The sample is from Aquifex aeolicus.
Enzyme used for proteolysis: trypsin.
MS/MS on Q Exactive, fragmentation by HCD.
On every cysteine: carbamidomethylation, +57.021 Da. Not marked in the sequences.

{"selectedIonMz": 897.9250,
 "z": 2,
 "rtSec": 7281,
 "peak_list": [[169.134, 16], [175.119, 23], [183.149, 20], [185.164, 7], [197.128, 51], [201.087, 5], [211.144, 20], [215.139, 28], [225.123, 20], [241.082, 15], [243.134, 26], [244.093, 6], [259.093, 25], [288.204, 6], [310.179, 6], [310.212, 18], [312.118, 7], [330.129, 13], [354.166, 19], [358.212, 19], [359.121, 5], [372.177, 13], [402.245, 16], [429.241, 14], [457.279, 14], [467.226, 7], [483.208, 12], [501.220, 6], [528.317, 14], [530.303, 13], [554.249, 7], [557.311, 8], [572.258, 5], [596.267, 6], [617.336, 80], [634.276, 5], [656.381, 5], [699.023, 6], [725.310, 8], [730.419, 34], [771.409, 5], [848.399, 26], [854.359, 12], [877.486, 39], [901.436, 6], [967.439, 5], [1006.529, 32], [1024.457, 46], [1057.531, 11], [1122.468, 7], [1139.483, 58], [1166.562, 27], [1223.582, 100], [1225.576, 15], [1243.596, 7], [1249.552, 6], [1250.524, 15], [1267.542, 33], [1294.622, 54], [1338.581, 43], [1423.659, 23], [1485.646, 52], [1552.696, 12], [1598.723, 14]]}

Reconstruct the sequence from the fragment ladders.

The precursor at m/z 897.9250, charge 2+, has a neutral mass of 1793.835 Da.

y ions: C-terminus first, starting mass water plus a proton (19.018):
y1 175.119: +156.101 = R
y2 288.204: +113.085 = L/I
y3 402.245: +114.041 = N
y4 530.303: +128.058 = Q
y5 617.336: +87.033 = S
y6 730.419: +113.083 = L/I
y7 877.486: +147.067 = F
y8 1006.529: +129.043 = E
y9 1166.562: +160.033 = C(+57.02)
y10 1223.582: +57.020 = G
y11 1294.622: +71.040 = A
y12 1423.659: +129.037 = E
y13 1552.696: +129.037 = E
The gap from the last y ion to the whole peptide (MH+) is 242.15, which corresponds to a gap (could be K + N, in either order)

b series read N-terminus first; origin at a proton (1.007):
b2 243.134: +242.127 = a gap (could be E + L/I, or K + N, in either order)
b3 372.177: +129.043 = E
b4 501.220: +129.043 = E
b5 572.258: +71.038 = A

So far the sequence reads [242.127]EEAGCEFLSQNLR, with masses in place of the unread parts. L stands for leucine or isoleucine, which have the same mass.

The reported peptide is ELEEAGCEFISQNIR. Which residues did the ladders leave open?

The gap of 242.127 is EL, calculated 242.127.
Peptide mass: 1793.825 Da (calculated).

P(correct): 90%
Annotated peaks:
y1: 175.12
internal-EA: 201.09
a2: 215.14
b2-H2O: 225.12
internal-EE-H2O: 241.08
b2: 243.13
internal-EE: 259.09
y2: 288.20
internal-EEA-H2O: 312.12
internal-EEA: 330.13
b3-H2O: 354.17
b3: 372.18
y3: 402.25
b4-H2O: 483.21
b4: 501.22
y4: 530.30
b5-H2O: 554.25
b5: 572.26
y5: 617.34
y6: 730.42
y7: 877.49
y8: 1006.53
y9: 1166.56
y10: 1223.58
y11: 1294.62
y12: 1423.66
y13: 1552.70